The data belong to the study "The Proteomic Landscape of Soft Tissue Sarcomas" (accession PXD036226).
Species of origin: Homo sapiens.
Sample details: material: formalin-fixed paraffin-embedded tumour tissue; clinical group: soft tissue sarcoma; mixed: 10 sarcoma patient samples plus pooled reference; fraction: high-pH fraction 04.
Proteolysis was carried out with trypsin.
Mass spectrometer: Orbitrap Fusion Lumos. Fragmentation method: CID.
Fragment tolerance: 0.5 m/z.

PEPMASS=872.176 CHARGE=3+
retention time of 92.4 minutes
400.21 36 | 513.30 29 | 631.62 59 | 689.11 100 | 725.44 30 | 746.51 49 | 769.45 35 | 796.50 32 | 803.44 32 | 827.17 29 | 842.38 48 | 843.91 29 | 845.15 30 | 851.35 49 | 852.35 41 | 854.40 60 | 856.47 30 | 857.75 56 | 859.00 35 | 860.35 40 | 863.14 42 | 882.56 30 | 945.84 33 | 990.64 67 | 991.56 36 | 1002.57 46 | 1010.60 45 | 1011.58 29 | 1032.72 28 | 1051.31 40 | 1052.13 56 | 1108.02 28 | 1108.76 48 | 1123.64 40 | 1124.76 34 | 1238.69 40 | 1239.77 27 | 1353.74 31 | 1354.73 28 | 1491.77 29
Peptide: [TMT6plex]-QLINALQIN[Deamidated]N[Deamidated]TAVGHALVLPAGR (very likely, 95%)
PTMs: a TMT 6/10/11-plex tag on the N-terminus, deamidation on N9 and deamidation on N10
Calculated mass: 2613.4805 Da
Backbone bonds with an ion: 11 of 22
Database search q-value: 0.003
Species: Homo sapiens
Order not fixed by the main ion series: Q1-A5, T11-V13, G14-H15, L17-V18, P20-R23
Annotation: y4 at 400.21, y5 at 513.30, y13(2+) at 631.62, y14(2+) at 689.11, y7 at 725.44, y15(2+) at 746.51, b5 at 769.45, y8 at 796.50, b6 at 882.56, b16(2+) at 945.84, y10 at 990.64, y10 isotope at 991.56, b7 at 1010.60, b7 isotope at 1011.58, b19(2+) at 1108.02, b8 at 1123.64, b8 isotope at 1124.76, b9 at 1238.69, b9 isotope at 1239.77, b10 at 1353.74, b10 isotope at 1354.73, y15 at 1491.77